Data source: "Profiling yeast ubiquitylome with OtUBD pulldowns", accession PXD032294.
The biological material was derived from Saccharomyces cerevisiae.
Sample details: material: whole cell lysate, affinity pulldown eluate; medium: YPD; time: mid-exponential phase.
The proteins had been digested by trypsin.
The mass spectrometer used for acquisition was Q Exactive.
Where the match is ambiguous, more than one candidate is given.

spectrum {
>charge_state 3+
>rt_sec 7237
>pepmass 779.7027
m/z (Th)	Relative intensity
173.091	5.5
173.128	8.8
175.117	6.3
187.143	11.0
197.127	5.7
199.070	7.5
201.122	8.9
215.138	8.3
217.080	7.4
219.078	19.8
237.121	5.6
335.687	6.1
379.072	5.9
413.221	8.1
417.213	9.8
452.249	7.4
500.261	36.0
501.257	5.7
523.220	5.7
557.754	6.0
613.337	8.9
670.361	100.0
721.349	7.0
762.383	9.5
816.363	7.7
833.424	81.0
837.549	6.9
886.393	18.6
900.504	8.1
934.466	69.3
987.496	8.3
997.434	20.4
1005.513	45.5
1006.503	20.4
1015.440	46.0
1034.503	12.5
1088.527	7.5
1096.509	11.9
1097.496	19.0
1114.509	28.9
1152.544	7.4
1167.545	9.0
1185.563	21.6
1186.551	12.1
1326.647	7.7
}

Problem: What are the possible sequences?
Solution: ESYANHLAEVAM[Oxidation]ATYGLSHTR
Est. probability: 90%

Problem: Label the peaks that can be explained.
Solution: {"y1": 175.12, "y3": 413.22, "y4": 500.26, "y5": 613.34, "y6": 670.36, "y6++": 335.69, "y7": 833.42, "y7++": 417.21, "y8": 934.47, "y9": 1005.51, "y10": 1152.54, "b2": 217.08, "b8": 886.39, "b9": 1015.44, "b10": 1114.51, "b10++": 557.75, "b11": 1185.56, "y9-H2O": 987.50, "b2-H2O": 199.07, "b9-H2O": 997.43, "b10-H2O": 1096.51, "b10-NH3": 1097.50, "b11-H2O": 1167.55, "int. AT": 173.09, "int. LS-CO": 173.13, "int. LS": 201.12, "int. AM[Oxidation]": 219.08}